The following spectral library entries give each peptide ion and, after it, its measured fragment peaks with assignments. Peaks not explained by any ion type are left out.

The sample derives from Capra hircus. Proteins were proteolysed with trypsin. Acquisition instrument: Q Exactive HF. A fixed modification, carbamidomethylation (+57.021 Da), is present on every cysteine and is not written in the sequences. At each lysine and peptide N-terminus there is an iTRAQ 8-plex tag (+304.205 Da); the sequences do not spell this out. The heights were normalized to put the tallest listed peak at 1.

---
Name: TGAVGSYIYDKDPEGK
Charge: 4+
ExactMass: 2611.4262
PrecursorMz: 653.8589
masses: [136.0757, 305.2079, 451.3145, 463.2780, 506.3210, 508.3353, 534.3146, 633.3810, 637.3805, 690.4047, 734.4318, 759.4265, 777.4366, 826.4151, 922.4841, 940.4997]
heights: [1.000, 0.186, 0.385, 0.198, 0.117, 0.195, 0.540, 0.161, 0.100, 0.160, 0.383, 0.291, 0.186, 0.169, 0.101, 0.126]
assignment: ["Imm-Y", "tag ion", "y(1)", "b(2)", "a(3)", "y(2)", "b(3)", "b(4)", "y(3)", "b(5)", "y(4)", "b(6)-H2O", "b(6)", "int. YDKD", "b(7)-H2O", "b(7)"]
Certainty: 0.99

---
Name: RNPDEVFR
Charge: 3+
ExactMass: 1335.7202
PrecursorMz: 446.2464
masses: [102.0550, 112.0869, 158.0925, 175.1191, 213.0877, 231.1587, 288.1807, 305.1617, 322.1877, 342.1282, 394.2202, 421.2556, 458.7418, 508.2755, 532.2900, 550.2978, 558.3239, 665.3259, 762.3790, 787.4308, 876.4211, 916.4756]
heights: [0.116, 0.260, 0.208, 0.798, 0.128, 0.472, 0.176, 0.251, 0.164, 0.109, 1.000, 0.276, 0.699, 0.110, 0.125, 0.532, 0.215, 0.322, 0.315, 0.143, 0.111, 0.171]
assignment: ["Imm-E", "Imm-R-NH3", "y(1)-NH3", "y(1)", "int. PD", "b(1)²⁺", "b(2)²⁺", "y(2)-NH3", "y(2)", "int. PDE", "b(4)²⁺", "y(3)", "b(5)²⁺", "b(6)²⁺", "y(4)-H2O", "y(4)", "b(2)-NH3", "y(5)", "y(6)", "b(4)", "y(7)", "b(5)"]
Certainty: 0.99

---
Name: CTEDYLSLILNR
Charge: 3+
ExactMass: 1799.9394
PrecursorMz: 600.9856
masses: [102.0555, 112.0869, 136.0759, 158.0922, 173.1289, 175.1187, 183.1132, 199.1814, 201.1242, 227.1761, 228.1338, 272.1367, 289.1618, 296.1982, 314.2078, 346.1266, 385.2210, 402.2462, 465.2415, 515.3306, 566.2906, 628.4161, 695.3260, 715.4467, 810.3575, 828.5294, 945.4247, 973.4186]
heights: [0.090, 0.041, 1.000, 0.047, 0.163, 0.247, 0.047, 0.087, 0.124, 0.066, 0.038, 0.158, 0.102, 0.051, 0.092, 0.046, 0.063, 0.240, 0.249, 0.323, 0.071, 0.189, 0.111, 0.510, 0.868, 0.091, 0.075, 0.175]
assignment: ["Imm-E", "Imm-R-NH3", "Imm-Y", "y(1)-NH3", "int. LS-CO", "y(1)", "int. LS-H2O", "int. LI-CO", "int. LS", "int. LI", "int. LN", "y(2)-NH3", "y(2)", "int. LSL-H2O", "int. LSL", "int. TED", "y(3)-NH3", "y(3)", "b(1)", "y(4)", "b(2)", "y(5)", "b(3)", "y(6)", "b(4)", "y(7)", "a(5)", "b(5)"]
Certainty: 0.99

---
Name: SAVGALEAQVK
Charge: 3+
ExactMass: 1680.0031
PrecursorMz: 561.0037
masses: [101.0713, 102.0551, 200.1035, 243.1343, 305.2098, 392.2404, 445.2672, 451.3142, 463.2783, 534.3480, 544.3360, 550.3826, 619.3680, 661.4183, 662.4143, 690.4056, 803.4891, 932.5303]
heights: [0.141, 0.269, 0.121, 0.177, 0.312, 0.195, 0.087, 0.663, 0.370, 0.089, 0.370, 0.276, 0.686, 0.117, 0.146, 1.000, 0.253, 0.193]
assignment: ["Imm-Q", "Imm-E", "int. AQ", "int. LE", "tag ion", "b(1)", "b(2)-H2O", "y(1)", "b(2)", "a(3)", "b(3)-H2O", "y(2)", "b(4)", "y(3)-NH3", "a(5)", "b(5)", "b(6)", "b(7)"]
Certainty: 0.99